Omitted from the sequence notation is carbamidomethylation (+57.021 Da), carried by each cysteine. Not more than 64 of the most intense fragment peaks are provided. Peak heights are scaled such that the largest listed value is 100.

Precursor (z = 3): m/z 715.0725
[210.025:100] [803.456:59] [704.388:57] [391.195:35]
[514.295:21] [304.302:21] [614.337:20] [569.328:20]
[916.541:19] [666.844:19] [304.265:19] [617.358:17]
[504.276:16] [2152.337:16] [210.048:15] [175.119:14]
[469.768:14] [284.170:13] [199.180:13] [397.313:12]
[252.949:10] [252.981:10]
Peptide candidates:
* LLASTQAATVAEALVSLLSER [0.90]
Precursor mass error: +2.8 ppm; Matched intensity: 46%; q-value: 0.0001; Measured neutral mass: 2142.196 Da; Order taken from the database: L1-Q6, A7-A13, S19-E20
Peak labels: y1 175.12, a2 199.18, y3 391.20, y4 504.28, b6 614.34, y5 617.36, y6 704.39, y7 803.46, y8 916.54

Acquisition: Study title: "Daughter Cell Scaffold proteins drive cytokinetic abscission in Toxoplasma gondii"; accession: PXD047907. This one is from Toxoplasma gondii GT1. Recorded for this sample: material: tachyzoites. Proteins were proteolysed with trypsin. The instrument used was Q Exactive.